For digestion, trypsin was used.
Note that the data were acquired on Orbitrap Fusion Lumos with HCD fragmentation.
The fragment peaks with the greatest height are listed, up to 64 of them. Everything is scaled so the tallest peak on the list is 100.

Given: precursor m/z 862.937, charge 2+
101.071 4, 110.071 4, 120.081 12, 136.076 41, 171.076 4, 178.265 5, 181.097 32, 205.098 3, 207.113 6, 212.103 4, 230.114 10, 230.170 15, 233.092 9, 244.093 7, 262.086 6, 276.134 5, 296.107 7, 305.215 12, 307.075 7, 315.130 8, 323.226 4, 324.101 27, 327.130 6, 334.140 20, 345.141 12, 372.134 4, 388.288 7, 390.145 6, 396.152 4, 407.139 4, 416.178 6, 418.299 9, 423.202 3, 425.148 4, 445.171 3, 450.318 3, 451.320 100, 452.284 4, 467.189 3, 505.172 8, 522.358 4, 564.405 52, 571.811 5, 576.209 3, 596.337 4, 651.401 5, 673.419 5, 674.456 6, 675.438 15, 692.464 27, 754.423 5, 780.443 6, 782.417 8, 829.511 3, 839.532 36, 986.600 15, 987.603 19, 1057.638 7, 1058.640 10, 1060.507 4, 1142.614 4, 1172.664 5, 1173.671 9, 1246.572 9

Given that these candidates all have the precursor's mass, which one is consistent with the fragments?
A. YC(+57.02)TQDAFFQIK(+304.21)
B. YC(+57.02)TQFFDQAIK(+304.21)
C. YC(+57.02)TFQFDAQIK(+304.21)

The answer is YC(+57.02)TQDAFFQIK(+304.21), option A. The b and y ion matches total 9 for A, 5 for B and 5 for C.

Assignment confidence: 0.99
Fragment matches: 451.320 (y1), 564.405 (y2), 692.464 (y3), 839.532 (y4), 986.600 (y5), 1057.638 (y6), 1172.664 (y7), 324.101 (b2), 425.148 (b3), 674.456 (y3-H2O), 675.438 (y3-NH3), 407.139 (b3-H2O), 296.107 (a2), 212.103 (internal TQ-H2O), 230.114 (internal TQ), 244.093 (internal QD), 262.086 (internal C(+57.02)T), 276.134 (internal FQ), 315.130 (internal QDA), 327.130 (internal TQD-H2O), 334.140 (internal DAF), 345.141 (internal TQD), 372.134 (internal C(+57.02)TQ-H2O), 390.145 (internal C(+57.02)TQ), 416.178 (internal TQDA), 423.202 (internal FFQ), 505.172 (internal C(+57.02)TQD), 101.071 (imm. Q), 120.081 (imm. F), 136.076 (imm. Y), 305.215 (whole tag)